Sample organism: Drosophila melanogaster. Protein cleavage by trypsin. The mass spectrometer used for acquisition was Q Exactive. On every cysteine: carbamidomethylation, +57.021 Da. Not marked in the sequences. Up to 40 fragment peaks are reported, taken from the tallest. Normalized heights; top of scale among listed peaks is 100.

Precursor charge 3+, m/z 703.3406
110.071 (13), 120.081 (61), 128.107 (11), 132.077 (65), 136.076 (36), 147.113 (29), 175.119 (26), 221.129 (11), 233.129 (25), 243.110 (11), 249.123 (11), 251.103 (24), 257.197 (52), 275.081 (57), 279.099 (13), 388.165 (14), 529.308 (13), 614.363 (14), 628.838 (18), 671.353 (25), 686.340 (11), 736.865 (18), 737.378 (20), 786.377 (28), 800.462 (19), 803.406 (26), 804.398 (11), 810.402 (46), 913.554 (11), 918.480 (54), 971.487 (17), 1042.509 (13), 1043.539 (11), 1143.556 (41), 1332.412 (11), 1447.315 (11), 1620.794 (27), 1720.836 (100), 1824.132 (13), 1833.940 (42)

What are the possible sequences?
NCLTFTDITAGKDFYVSR
How sure: 0.99

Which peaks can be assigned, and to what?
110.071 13 ?
120.081 61 imm(F)
128.107 11 ?
132.077 65 ?
136.076 36 imm(Y)
147.113 29 ?
175.119 26 y1
221.129 11 internal TF-CO
233.129 25 ?
243.110 11 ?
249.123 11 internal TF
251.103 24 ?
257.197 52 ?
275.081 57 b2
279.099 13 ?
388.165 14 b3
529.308 13 ?
614.363 14 ?
628.838 18 y11²⁺
671.353 25 y5
686.340 11 y12²⁺
736.865 18 y13²⁺
737.378 20 ?
786.377 28 y6
800.462 19 ?
803.406 26 ?
804.398 11 ?
810.402 46 y14²⁺
913.554 11 ?
918.480 54 ?
971.487 17 y8
1042.509 13 ?
1043.539 11 ?
1143.556 41 ?
1332.412 11 ?
1447.315 11 ?
1620.794 27 ?
1720.836 100 y15
1824.132 13 ?
1833.940 42 y16

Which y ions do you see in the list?
y1, y5, y6, y8, y11, y12, y13, y14, y15 and y16.